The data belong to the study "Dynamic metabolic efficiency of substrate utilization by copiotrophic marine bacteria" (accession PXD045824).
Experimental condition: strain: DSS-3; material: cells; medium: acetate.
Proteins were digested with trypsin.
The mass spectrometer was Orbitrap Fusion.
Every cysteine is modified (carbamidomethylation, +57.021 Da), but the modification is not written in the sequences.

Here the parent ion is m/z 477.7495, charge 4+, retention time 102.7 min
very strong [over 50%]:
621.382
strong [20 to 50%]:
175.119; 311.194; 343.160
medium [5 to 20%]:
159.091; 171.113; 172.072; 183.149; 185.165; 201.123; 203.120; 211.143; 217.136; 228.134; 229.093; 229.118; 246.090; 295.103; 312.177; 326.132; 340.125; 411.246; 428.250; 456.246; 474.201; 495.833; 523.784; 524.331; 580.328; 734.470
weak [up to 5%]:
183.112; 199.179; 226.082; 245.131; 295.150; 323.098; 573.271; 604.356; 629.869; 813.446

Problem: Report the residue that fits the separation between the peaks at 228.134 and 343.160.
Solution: The spacing of 115.026 matches aspartate (D), whose residue mass is 115.027.

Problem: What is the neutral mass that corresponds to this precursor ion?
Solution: 1906.969 Da. Working: subtract the proton mass 1.00728 from the m/z, then multiply by 4.

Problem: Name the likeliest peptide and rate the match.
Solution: LNDIMVENGGMIPLVHR
Posterior probability: 0.99
Alternatives: none

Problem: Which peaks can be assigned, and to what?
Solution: 175.119 y(1), 312.177 y(2), 411.246 y(3), 524.331 y(4), 621.382 y(5), 311.194 y(5)++, 734.470 y(6), 228.134 b(2), 343.160 b(3), 456.246 b(4), 295.150 y(2)-NH3, 604.356 y(5)-NH3, 326.132 b(3)-NH3, 428.250 a(4), 172.072 int(NG), 183.149 int(IP-CO), 201.123 int(DI-CO), 211.143 int(IP), 217.136 int(IM-CO), 229.093 int(NGG), 229.118 int(DI), 245.131 int(IM), 246.090 int(GGM), 474.201 int(NDIM)

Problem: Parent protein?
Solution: Peptide/opine/nickel uptake family ABC transporter, periplasmic substrate-binding protein (SPO2814, Q5LPN4, Ruegeria pomeroyi), residues 525 to 541.